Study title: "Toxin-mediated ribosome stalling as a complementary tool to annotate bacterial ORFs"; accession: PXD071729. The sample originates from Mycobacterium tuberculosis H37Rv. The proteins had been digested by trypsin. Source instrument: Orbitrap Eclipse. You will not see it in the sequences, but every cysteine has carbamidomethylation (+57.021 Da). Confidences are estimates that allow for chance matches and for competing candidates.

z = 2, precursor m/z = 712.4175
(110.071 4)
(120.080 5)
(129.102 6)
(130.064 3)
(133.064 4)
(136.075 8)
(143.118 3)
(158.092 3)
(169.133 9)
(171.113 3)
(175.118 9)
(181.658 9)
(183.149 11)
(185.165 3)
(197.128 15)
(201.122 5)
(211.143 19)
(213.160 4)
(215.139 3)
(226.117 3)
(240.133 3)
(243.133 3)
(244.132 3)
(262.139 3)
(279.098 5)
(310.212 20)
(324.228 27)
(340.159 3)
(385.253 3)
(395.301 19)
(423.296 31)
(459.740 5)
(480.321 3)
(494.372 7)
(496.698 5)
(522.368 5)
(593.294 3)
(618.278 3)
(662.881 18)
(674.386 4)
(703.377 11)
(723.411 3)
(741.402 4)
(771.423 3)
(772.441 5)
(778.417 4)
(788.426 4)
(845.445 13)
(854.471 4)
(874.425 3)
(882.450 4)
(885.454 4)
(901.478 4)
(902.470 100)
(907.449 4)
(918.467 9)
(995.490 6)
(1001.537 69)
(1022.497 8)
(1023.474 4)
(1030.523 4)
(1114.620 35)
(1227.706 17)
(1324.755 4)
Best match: VPLLVGGNGTEVLR
Probability correct: 99%
Molecular formula: C63H110N18O19
Mass error: +0.7 ppm
Explained intensity: 72%
Bonds covered: 9 of 13
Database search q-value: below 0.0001
Taxon: Mycobacterium tuberculosis
Peak assignments: 902.47 y9; 1001.54 y10; 1114.62 y11; 423.30 b4; 324.23 internal PLL; 310.21 b3; 211.14 internal PL; 395.30 a4; 662.88 y13(2+); 1227.71 y12; 197.13 b2; 845.45 y8; 183.15 internal PL-CO; 175.12 y1; 169.13 a2; 494.37 a5; 522.37 b5; 674.39 y6; 213.16 internal LV; 1324.76 y13; 788.43 y7; 185.17 internal LV-CO; 480.32 internal PLLVG; 158.09 y1-NH3